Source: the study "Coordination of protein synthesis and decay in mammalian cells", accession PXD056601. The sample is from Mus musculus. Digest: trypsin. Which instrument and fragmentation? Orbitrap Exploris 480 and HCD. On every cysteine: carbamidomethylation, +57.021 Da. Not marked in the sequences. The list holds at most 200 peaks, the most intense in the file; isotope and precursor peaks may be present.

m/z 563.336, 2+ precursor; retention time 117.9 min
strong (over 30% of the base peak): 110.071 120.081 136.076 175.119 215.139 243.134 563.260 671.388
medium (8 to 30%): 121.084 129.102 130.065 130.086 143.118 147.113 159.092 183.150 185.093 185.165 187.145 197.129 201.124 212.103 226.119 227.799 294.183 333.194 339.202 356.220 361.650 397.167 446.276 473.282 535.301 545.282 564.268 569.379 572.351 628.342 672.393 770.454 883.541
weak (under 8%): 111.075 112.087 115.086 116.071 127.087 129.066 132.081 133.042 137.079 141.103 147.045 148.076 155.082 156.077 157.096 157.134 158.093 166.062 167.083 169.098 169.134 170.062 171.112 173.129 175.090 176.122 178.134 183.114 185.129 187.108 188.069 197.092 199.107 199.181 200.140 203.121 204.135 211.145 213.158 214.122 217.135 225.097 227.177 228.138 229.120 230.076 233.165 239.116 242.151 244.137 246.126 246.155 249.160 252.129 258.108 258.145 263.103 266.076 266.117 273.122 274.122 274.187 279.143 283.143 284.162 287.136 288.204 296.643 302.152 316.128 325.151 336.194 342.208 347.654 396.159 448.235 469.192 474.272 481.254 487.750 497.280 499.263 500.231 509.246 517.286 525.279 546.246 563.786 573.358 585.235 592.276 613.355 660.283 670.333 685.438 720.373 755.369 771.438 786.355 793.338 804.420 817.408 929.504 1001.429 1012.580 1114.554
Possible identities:
1. LELVPQIWK | 0.99
Modifications: none | Intensity explained: 25% | Bond coverage: 7 of 8 | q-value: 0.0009 | Protein: Small ribosomal subunit protein mS39 (Ptcd3, Q14C51)
Ions assigned: y(1)-H2O = 129.102; y(1)-NH3 = 130.086; y(1) = 147.113; immonium W = 159.092; a(2) = 215.139; b(2) = 243.134; b(2) isotope = 244.137; y(2) = 333.194; y(5)++ = 336.194; internal-PQI = 339.202; b(3) = 356.220; y(3) = 446.276; internal-PQIW = 525.279; y(5) = 671.388; y(5) isotope = 672.393; y(6) = 770.454; y(7) = 883.541; y(8) = 1012.580